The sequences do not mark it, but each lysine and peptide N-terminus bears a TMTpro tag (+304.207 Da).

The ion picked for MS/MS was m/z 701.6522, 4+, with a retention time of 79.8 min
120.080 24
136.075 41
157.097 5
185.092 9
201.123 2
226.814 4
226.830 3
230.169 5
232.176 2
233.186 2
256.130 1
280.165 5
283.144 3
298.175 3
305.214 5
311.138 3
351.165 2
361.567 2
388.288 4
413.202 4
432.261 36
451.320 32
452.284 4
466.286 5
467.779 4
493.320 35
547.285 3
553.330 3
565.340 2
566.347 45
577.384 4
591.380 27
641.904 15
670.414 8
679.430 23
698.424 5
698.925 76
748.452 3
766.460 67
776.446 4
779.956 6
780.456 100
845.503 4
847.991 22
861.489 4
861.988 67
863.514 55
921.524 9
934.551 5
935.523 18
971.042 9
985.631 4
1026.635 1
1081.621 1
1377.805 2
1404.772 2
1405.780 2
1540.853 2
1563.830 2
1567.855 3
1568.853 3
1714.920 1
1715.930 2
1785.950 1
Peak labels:
451.320 y(1) +K
566.347 y(2) +D
679.430 y(3) +L
766.460 y(4) +S
863.514 y(5) +P
432.261 y(5)(2+)
934.551 y(6) +A
467.779 y(6)(2+)
1081.621 y(7) +F
452.284 b(1) +F
553.330 b(2) +T
985.631 b(3) +K
493.320 b(3)(2+)
591.380 b(5)(2+) +PV
641.904 b(6)(2+) +T
670.414 b(7)(2+) +G
698.925 b(8)(2+) +G
780.456 b(9)(2+) +Y
861.988 b(10)(2+) +Y
935.523 b(11)(2+) +F
971.042 b(12)(2+) +A
748.452 y(4)-18
845.503 y(5)-18
157.097 internal-PS-28
185.092 internal-PS
201.123 internal-VT
256.130 internal-APS
280.165 internal-PVT-18
283.144 internal-YF-28
298.175 internal-PVT
311.138 internal-YF
413.202 internal-PSLD
120.080 imm(F)
136.075 imm(Y)
305.214 whole tag
Candidate sequences:
- FTKPVTGGYYFAPSLDK: 0.99
Calculated monoisotopic mass: 2802.5778 Da
Bonds covered: 15 of 16
Residues whose order the peaks leave open: P4-V5

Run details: Digestion enzyme: trypsin. Run on Orbitrap Fusion Lumos.